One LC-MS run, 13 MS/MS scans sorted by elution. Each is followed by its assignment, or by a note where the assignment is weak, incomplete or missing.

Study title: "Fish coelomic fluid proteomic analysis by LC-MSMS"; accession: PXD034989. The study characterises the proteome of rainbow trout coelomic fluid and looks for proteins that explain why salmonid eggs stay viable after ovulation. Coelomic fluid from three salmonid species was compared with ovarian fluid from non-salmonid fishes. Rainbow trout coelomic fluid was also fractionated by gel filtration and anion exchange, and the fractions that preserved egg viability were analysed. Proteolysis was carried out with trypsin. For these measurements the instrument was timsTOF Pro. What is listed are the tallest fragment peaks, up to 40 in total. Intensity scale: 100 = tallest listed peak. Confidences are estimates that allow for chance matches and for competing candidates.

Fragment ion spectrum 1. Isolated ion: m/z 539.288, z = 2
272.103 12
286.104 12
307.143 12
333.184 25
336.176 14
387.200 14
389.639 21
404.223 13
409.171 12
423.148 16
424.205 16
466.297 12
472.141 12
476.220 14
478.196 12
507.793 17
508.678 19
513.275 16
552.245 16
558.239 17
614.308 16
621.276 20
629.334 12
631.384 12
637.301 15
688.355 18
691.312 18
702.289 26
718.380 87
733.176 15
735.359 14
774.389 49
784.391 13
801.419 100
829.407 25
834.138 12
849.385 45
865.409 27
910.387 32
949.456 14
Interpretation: IVM[Oxidation]SQVAGTR
Assignment confidence: 65%
Annotated peaks: 333.184 y3 | 387.200 y4-NH3 | 404.223 y4 | 424.205 y8-H2O++ | 718.380 y7 | 784.391 b8-H2O | 801.419 y8-CH4SO | 865.409 y8

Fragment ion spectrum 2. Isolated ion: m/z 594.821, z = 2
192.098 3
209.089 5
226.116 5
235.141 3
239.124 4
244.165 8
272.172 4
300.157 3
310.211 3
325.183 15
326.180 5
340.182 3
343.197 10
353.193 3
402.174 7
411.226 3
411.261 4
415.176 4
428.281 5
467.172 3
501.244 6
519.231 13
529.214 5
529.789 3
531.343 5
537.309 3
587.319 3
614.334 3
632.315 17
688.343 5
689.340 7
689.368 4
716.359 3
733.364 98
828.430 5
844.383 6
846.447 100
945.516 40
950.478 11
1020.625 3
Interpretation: DKVITLSC[Carbamidomethyl]PR
Assignment confidence: 99%
Mods: carbamidomethylation on C8
Formula: C50H89N15O16S
Explained intensity: 71%
Annotated peaks: 226.116 b2-H2O | 272.172 y2 | 325.183 b3-H2O | 343.197 b3 | 415.176 y3-NH3 | 519.231 y4 | 537.309 y9++ | 632.315 y5 | 733.364 y6 | 828.430 y7-H2O | 846.447 y7 | 945.516 y8

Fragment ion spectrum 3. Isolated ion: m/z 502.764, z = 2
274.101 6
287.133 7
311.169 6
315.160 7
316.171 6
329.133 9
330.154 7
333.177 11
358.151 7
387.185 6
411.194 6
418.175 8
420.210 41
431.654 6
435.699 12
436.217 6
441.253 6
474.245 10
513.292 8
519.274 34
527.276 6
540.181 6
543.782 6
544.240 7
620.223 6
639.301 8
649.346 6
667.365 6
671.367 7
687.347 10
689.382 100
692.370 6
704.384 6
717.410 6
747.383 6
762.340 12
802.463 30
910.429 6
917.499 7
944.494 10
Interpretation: SDLGLVSEGK
Assignment confidence: 98%
Mods: none
Formula: C42H73N11O17
Explained intensity: 51%
Annotated peaks: 274.101 internal SEG | 333.177 y3 | 420.210 y4 | 519.274 y5 | 671.367 y7-H2O | 689.382 y7 | 802.463 y8 | 917.499 y9

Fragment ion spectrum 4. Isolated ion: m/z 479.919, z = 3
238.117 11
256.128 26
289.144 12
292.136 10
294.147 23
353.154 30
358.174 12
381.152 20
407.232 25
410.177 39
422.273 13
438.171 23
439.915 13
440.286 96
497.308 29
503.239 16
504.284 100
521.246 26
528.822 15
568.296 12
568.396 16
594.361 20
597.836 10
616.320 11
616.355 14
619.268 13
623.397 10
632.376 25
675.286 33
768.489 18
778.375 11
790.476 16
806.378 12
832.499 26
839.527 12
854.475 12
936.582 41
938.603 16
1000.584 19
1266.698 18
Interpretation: no peptide assigned

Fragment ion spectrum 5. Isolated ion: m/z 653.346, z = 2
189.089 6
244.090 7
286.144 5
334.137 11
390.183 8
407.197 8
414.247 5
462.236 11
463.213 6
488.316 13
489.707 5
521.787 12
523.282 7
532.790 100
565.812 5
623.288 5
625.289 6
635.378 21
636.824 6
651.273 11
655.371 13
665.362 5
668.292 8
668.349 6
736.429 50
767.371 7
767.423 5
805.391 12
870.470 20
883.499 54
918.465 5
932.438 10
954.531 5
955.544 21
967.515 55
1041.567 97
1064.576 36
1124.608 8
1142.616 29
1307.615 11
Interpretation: YTSAFKFNIKS
Assignment confidence: 95%
Mods: none
Formula: C62H92N14O17
Explained intensity: 36%
Annotated peaks: 334.137 b3-H2O | 736.429 y6 | 883.499 y7 | 954.531 y8 | 1041.567 y9 | 1124.608 y10-H2O | 1142.616 y10

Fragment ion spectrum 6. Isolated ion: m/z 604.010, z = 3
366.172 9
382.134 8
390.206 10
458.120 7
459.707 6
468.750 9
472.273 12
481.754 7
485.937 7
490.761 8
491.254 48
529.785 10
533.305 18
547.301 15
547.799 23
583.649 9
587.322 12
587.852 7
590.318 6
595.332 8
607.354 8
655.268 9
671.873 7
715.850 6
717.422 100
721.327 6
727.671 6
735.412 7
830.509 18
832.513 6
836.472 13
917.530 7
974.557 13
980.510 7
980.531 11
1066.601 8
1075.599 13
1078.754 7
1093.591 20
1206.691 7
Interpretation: LKLDHQTGSLIITNTR
Assignment confidence: 95%
Mods: none
Formula: C78H136N24O25
Explained intensity: 65%
Annotated peaks: 390.206 y3 | 481.754 b9-H2O++ | 490.761 b9++ | 491.254 y4 | 529.785 y10-NH3++ | 547.301 b10++ | 587.322 y5-NH3 | 590.318 b5-NH3 | 595.332 b11-NH3++ | 607.354 b5 | 717.422 y6 | 735.412 b6 | 830.509 y7 | 836.472 b7 | 917.530 y8 | 974.557 y9 | 980.510 b9 | 1075.599 y10 | 1093.591 b10 | 1206.691 b11

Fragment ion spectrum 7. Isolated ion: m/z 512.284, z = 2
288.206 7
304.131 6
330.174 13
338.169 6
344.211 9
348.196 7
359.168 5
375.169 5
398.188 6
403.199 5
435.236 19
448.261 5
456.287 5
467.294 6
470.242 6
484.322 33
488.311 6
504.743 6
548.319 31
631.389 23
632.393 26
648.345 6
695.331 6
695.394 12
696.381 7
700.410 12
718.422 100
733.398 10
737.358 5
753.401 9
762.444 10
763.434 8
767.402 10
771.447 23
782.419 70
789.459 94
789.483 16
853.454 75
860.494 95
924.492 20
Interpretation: VAASFIM[Oxidation]LR
Assignment confidence: 99%
Mods: oxidation on M7
Formula: C46H78N12O12S
Explained intensity: 70%
Annotated peaks: 348.196 y5++ | 435.236 y3 | 484.322 y4-CH4SO | 548.319 y4 | 631.389 y5-CH4SO | 695.394 y5 | 718.422 y6-CH4SO | 782.419 y6 | 789.459 y7-CH4SO | 853.454 y7 | 860.494 y8-CH4SO | 924.492 y8

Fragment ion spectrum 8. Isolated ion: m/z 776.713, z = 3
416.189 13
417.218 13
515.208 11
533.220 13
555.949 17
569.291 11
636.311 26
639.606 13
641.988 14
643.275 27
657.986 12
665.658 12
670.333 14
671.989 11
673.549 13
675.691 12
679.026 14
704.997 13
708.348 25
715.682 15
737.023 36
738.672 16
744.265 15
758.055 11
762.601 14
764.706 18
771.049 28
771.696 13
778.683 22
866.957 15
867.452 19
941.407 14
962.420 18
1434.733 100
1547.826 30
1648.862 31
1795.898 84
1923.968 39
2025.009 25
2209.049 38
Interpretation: TSDTQM[Oxidation]TIQGLRPDTTYDIR
Assignment confidence: 45%
Annotated peaks: 515.208 b5-H2O | 533.220 b5 | 1434.733 y12 | 1547.826 y13 | 1648.862 y14 | 1795.898 y15 | 1923.968 y16 | 2025.009 y17 | 2209.049 y19-H2O

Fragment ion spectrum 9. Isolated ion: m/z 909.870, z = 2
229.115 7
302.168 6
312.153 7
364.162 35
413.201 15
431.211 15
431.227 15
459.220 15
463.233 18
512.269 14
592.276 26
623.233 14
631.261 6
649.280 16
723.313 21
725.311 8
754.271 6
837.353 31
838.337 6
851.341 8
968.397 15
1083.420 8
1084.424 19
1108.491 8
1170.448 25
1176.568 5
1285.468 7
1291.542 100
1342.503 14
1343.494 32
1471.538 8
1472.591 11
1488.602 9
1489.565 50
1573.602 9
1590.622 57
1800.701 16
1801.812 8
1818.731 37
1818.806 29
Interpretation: EVTFGDSDMNMEVC[Carbamidomethyl]GK
Assignment confidence: 95%
Mods: carbamidomethylation on C14
Formula: C73H115N19O29S3
Explained intensity: 56%
Annotated peaks: 229.115 b2 | 302.168 a3 | 312.153 b3-H2O | 364.162 y3 | 459.220 b4-H2O | 463.233 y4 | 592.276 y5 | 631.261 b6-H2O | 649.280 b6 | 723.313 y6 | 837.353 y7 | 851.341 b8 | 968.397 y8 | 1083.420 y9 | 1170.448 y10 | 1285.468 y11 | 1342.503 y12 | 1471.538 y13-H2O | 1489.565 y13 | 1573.602 y14-NH3 | 1590.622 y14 | 1818.731 parent

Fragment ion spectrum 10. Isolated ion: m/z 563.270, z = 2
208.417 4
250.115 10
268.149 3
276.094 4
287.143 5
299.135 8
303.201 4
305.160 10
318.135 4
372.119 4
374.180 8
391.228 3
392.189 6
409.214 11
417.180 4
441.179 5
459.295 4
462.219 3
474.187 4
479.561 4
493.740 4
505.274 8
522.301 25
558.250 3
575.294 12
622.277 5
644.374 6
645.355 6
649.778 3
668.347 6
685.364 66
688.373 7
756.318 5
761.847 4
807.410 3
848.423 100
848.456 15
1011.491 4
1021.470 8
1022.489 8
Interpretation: NYYYLSFR
Assignment confidence: 95%
Mods: none
Formula: C55H72N12O14
Explained intensity: 62%
Annotated peaks: 250.115 a2 | 305.160 y2-NH3 | 392.189 y3-NH3 | 409.214 y3 | 441.179 b3 | 505.274 y4-NH3 | 522.301 y4 | 668.347 y5-NH3 | 685.364 y5 | 848.423 y6 | 1011.491 y7

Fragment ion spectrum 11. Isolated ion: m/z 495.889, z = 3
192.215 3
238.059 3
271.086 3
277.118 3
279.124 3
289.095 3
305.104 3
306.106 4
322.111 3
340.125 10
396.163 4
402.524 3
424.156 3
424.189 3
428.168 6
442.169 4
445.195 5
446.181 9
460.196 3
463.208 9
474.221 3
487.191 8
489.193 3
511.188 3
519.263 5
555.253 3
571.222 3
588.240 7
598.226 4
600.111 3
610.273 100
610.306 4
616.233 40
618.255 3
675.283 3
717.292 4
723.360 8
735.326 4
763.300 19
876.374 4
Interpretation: DSHFEFLFQC[Carbamidomethyl]R
Assignment confidence: 95%
Mods: carbamidomethylation on C10
Formula: C67H92N18O19S
Explained intensity: 74%
Annotated peaks: 277.118 internal FE | 289.095 internal QC[Carbamidomethyl] | 322.111 b3-H2O | 340.125 b3 | 445.195 y3-H2O | 446.181 y3-NH3 | 463.208 y3 | 487.191 b4 | 588.240 a5 | 598.226 b5-H2O | 610.273 y4 | 616.233 b5 | 723.360 y5 | 763.300 b6 | 876.374 b7

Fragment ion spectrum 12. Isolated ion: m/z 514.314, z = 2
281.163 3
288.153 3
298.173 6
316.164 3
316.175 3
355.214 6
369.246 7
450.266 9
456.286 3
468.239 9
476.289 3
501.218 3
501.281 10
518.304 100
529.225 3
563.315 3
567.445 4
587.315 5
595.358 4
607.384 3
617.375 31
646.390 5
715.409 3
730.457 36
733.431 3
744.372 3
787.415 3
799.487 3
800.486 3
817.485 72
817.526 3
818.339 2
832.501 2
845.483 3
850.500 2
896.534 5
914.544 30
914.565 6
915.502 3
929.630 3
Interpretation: LPSIVPVFR
Assignment confidence: 95%
Mods: none
Formula: C50H82N12O11
Explained intensity: 72%
Annotated peaks: 298.173 b3 | 501.281 y4-NH3 | 518.304 y4 | 607.384 b6 | 617.375 y5 | 730.457 y6 | 799.487 y7-H2O | 817.485 y7 | 896.534 y8-H2O | 914.544 y8

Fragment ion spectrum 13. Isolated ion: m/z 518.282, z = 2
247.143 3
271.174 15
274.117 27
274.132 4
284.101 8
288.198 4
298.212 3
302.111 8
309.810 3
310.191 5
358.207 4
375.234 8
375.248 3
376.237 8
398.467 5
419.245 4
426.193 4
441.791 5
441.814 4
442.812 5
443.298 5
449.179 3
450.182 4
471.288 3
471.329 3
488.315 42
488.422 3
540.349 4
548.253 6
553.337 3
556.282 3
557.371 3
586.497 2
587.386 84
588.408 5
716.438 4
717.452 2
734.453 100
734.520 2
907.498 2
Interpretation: DWFVLSLR
Assignment confidence: 90%
Mods: none
Formula: C50H74N12O12
Explained intensity: 77%
Annotated peaks: 247.143 internal FV | 271.174 y2-NH3 | 274.117 a2 | 284.101 b2-H2O | 288.198 y2 | 302.111 b2 | 358.207 y3-NH3 | 375.234 y3 | 449.179 b3 | 471.288 y4-NH3 | 488.315 y4 | 548.253 b4 | 587.386 y5 | 716.438 y6-H2O | 734.453 y6